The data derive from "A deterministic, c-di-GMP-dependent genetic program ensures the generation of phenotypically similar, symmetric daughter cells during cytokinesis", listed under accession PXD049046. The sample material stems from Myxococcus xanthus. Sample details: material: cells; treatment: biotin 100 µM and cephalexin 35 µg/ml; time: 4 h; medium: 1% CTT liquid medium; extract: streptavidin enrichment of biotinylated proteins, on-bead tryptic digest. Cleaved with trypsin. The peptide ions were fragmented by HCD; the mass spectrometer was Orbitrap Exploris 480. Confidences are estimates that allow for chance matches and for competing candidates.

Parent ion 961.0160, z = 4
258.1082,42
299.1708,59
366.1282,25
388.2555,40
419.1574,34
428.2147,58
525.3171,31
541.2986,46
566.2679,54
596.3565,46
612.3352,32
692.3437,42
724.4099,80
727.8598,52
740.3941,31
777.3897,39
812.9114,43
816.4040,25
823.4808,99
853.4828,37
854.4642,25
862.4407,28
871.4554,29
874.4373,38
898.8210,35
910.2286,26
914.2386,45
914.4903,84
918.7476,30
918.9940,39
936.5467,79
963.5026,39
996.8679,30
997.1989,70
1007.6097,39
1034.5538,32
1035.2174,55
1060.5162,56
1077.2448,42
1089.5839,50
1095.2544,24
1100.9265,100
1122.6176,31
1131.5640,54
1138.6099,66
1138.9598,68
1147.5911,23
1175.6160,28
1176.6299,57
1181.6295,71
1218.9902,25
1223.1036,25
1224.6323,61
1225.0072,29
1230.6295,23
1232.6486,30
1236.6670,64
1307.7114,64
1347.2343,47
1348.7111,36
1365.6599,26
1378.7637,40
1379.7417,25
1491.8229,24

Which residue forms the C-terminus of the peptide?
That is lysine (K).

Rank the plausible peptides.
VAQELAQLTGHPFVTAPNKFEALAANDALVQAHGALK (99%)

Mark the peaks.
y4	388.2555
y5	525.3171
y6	596.3565
y7	724.4099
y8	823.4808
y9	936.5467
y10	1007.6097
y11	1122.6176
y12	1236.6670
y13	1307.7114
y14	1378.7637
y21++	1089.5839
y26++	1347.2343
y29+++	996.8679
y30+++	1034.5538
y31+++	1077.2448
y32+++	1100.9265
y33+++	1138.6099
y34+++	1181.6295
b3	299.1708
b4	428.2147
b5	541.2986
b6	612.3352
b7	740.3941
b8	853.4828
b14	1491.8229
b22++	1175.6160
b11-NH3	1131.5640
int. QE	258.1082
y29+++ isotope	997.1989

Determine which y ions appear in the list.
y4, y5, y6, y7, y8, y9, y10, y11, y12, y13, y14, y21, y26, y29, y30, y31, y32, y33 and y34.

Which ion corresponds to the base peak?
At m/z 1100.9265 the ion is y32+++, which denotes the last 32 residues (AQLTGHPFVTAPNKFEALAANDALVQAHGALK), charge 3+.

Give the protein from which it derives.
Fumarate hydratase class II (fumC, P95331), residues 248 to 284.

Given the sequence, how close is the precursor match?
theoretical_mz=961.0153; error=+0.7 ppm.